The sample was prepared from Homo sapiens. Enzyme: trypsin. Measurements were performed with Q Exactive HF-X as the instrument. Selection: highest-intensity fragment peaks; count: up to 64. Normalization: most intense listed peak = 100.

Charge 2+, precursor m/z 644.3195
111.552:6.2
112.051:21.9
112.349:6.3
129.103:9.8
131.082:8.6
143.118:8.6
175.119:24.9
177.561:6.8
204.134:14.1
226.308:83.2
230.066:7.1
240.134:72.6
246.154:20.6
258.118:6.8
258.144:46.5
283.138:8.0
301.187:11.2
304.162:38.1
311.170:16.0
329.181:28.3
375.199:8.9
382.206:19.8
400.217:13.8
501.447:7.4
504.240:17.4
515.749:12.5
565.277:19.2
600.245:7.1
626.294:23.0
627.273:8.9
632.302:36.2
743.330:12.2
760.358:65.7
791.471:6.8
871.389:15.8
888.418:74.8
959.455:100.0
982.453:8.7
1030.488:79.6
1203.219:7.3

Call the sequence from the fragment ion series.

With m/z 644.3195 and charge 2+, the precursor has a neutral mass of 1286.624 Da.

From the C-terminus, the y series, with water plus one proton (19.018) as its origin:
y1 175.119: +156.101 = R
y2 246.154: +71.035 = A
y3 375.199: +129.045 = E
y4 504.240: +129.041 = E
y5 632.302: +128.062 = Q
y6 760.358: +128.056 = Q
y7 888.418: +128.060 = Q
y8 959.455: +71.037 = A
y9 1030.488: +71.033 = A
From the last y ion to the whole peptide (MH+): 257.14 = a gap consistent with E + K, or R + T

The b ladder begins at 1.007 (a proton) and is read from the N-terminus:
b(n) 258.144: +257.137 = a gap consistent with E + K, or R + T
b(n) 329.181: +71.037 = A
b(n) 400.217: +71.036 = A

Result: {257.137}AAQQQEEAR, incomplete where a mass is shown.

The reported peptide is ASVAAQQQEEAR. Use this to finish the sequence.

ASV accounts for the 257.137 gap (calc. 257.138).
Its calculated mass is 1286.621 Da, and the precursor gives 1286.624.

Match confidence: near certain
Assignments: 131.082: a(2), 175.119: y(1), 240.134: b(3)-H2O, 246.154: y(2), 258.144: b(3), 301.187: a(4), 311.170: b(4)-H2O, 329.181: b(4), 375.199: y(3), 382.206: b(5)-H2O, 400.217: b(5), 504.240: y(4), 515.749: y(9)++, 565.277: y(10)++, 632.302: y(5), 743.330: y(6)-NH3, 760.358: y(6), 871.389: y(7)-NH3, 888.418: y(7), 959.455: y(8), 1030.488: y(9)